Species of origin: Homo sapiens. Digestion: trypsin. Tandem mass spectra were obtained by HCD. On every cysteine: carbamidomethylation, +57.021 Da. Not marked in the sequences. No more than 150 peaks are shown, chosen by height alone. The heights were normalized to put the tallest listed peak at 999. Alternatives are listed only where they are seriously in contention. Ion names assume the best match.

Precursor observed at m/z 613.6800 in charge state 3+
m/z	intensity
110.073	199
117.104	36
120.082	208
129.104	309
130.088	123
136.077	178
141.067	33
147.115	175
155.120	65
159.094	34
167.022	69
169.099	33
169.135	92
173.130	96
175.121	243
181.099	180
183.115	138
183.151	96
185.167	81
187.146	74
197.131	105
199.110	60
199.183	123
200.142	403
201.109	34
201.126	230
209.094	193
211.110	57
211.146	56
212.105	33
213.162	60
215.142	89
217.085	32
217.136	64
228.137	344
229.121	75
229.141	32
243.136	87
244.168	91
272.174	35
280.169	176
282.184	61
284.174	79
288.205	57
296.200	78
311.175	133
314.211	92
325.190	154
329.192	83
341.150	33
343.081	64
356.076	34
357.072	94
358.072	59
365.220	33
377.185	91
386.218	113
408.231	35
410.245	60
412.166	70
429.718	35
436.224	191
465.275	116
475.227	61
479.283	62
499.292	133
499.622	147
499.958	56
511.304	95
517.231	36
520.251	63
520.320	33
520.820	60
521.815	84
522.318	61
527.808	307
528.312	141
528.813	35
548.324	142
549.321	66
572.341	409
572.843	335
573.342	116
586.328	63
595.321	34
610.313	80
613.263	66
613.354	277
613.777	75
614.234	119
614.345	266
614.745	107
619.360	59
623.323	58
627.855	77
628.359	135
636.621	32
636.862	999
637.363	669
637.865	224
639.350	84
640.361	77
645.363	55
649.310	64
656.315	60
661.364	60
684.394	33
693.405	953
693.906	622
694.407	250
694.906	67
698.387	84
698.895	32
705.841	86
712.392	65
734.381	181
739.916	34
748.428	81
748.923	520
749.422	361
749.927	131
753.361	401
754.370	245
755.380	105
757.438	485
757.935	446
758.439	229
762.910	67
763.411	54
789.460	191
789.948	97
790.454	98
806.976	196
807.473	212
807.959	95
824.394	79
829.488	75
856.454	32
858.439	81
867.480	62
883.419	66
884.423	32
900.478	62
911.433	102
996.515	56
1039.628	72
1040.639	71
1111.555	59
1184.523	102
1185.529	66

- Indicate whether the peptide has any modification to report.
  No reportable modification.

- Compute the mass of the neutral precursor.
  Neutral mass = 3 × (m/z − 1.00728) = 1838.018 Da.

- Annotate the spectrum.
  y1 175.121 | y2 288.205 | y6 2+ 365.220 | y8 2+ 465.275 | y9 2+ 521.815 | y10 2+ 572.341 | y11 2+ 636.862 | y12 2+ 693.405 | y13 2+ 757.438 | y14 2+ 806.976 | y6-NH3 712.392 | y11-H2O 2+ 627.855 | y12-H2O 2+ 684.394 | y13-H2O 2+ 748.428 | y13-NH3 2+ 748.923 | b2-H2O 209.094 | b4-H2O 436.224 | a2 199.110 | int LSI-H2O 296.200 | int LSI 314.211 | int PVQ 325.190 | y9 2+ iso1 522.318 | y10 2+ iso1 572.843 | y10 2+ iso2 573.342 | y11 2+ iso1 637.363 | y11 2+ iso2 637.865 | y12 2+ iso1 693.906 | y12 2+ iso2 694.407 | y12 2+ iso3 694.906 | y13-NH3 2+ iso1 749.422 | y13-NH3 2+ iso2 749.927 | y13 2+ iso1 757.935 | y13 2+ iso2 758.439 | y14 2+ iso1 807.473

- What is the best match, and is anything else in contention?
  1. EPVQLETLSIRGNNIR | 0.99

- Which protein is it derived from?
  Small nuclear ribonucleoprotein Sm D1 (SNRPD1, P62314), residues 51 to 66.